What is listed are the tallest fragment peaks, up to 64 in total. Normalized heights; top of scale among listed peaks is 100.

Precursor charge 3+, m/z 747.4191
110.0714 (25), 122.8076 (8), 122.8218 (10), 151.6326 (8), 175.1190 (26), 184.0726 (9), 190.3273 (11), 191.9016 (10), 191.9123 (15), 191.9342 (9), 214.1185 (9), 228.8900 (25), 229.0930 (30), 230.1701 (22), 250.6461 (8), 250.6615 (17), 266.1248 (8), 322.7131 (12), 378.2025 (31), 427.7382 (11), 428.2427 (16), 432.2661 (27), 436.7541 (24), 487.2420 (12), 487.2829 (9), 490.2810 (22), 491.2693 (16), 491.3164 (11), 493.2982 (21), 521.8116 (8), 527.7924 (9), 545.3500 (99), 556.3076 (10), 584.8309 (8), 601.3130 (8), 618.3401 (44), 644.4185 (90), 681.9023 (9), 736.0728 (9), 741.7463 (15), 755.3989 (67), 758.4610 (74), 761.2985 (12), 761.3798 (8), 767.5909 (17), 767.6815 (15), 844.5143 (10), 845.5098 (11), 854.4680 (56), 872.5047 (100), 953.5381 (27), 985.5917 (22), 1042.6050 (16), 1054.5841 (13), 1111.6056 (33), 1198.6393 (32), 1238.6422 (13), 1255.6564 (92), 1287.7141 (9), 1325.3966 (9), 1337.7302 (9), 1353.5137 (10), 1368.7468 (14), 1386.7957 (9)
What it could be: {"[+229.1629]-TTLVNNLGSGTVVHQAMIR": "99%"}
Elemental formula: C93[13C]4H167N28[15N]O29S | Precursor error: +2.0 ppm | Share of listed intensity explained: 73% | Backbone bonds with an ion: 15 of 18 | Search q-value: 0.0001
Interpreted peaks:
- imm. H, 110.0714
- y1, 175.1190
- internal VN, 214.1185
- internal NN, 229.0930
- whole tag, 230.1701
- internal HQ, 266.1248
- y6(2+), 378.2025
- y7(2+), 427.7382
- b2, 432.2661
- y4, 490.2810
- y9(2+), 527.7924
- b3, 545.3500
- y10(2+), 556.3076
- y5-17, 601.3130
- y5, 618.3401
- b4, 644.4185
- parent-17(3+), 741.7463
- y6, 755.3989
- b5, 758.4610
- a6, 844.5143
- y7, 854.4680
- b6, 872.5047
- y8, 953.5381
- b7, 985.5917
- b8, 1042.6050
- y9, 1054.5841
- y10, 1111.6056
- y11, 1198.6393
- y12-17, 1238.6422
- y12, 1255.6564
- b11, 1287.7141
- y13, 1368.7468

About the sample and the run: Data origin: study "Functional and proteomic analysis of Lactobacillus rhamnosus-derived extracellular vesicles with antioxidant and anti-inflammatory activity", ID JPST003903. Taxon: Lacticaseibacillus rhamnosus. Sample conditions: strain: BS-Pro-8 (KCTC 15876BP); material: bacterial vesicles (extracellular vesicles and cell-derived vesicles, pooled); method: TMT 6-plex, nano-LC C18, Orbitrap Exploris 480; tmt channels: extracellular vesicles and cell-derived vesicles. Digestion enzyme: trypsin. Fragmentation | HCD.